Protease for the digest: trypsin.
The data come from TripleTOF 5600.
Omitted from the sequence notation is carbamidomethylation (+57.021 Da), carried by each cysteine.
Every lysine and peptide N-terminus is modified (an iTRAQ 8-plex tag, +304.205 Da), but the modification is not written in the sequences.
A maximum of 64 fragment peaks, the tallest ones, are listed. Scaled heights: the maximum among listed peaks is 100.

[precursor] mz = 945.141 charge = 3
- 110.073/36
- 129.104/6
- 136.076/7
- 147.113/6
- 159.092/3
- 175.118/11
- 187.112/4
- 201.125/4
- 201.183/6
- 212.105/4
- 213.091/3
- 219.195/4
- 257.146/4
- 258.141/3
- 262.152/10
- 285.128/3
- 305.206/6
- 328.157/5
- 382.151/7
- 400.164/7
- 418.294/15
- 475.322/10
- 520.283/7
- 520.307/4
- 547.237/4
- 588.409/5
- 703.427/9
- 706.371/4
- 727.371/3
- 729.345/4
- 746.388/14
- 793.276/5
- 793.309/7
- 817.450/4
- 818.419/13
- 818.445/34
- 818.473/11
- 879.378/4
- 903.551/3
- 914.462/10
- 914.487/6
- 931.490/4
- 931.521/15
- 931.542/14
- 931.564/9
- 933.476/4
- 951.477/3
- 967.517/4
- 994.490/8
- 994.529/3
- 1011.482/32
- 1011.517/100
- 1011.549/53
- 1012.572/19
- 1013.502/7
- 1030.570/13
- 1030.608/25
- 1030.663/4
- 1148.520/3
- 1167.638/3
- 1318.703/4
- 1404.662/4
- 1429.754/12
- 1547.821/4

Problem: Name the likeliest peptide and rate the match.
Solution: LGIDDLVHFDFMDPPAPETLMR
Assignment confidence: very high

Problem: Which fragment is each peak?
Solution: 175.118 y1; 520.283 y4; 746.388 y6; 914.487 y8; 1011.517 y9; 1404.662 y12; 418.294 b1; 475.322 b2; 588.409 b3; 703.427 b4; 818.445 b5; 931.542 b6; 1030.608 b7; 1429.754 b10; 994.490 y9-NH3; 706.371 b10-H2O++; 951.477 b14-H2O++; 400.164 internal-HFD; 110.073 imm. H

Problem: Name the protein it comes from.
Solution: RNA helicase (DHX15, A0ABI7YXM1), residues 609 to 630.

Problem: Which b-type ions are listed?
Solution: b1, b2, b3, b4, b5, b6, b7 and b10.

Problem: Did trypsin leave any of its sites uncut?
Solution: None were missed.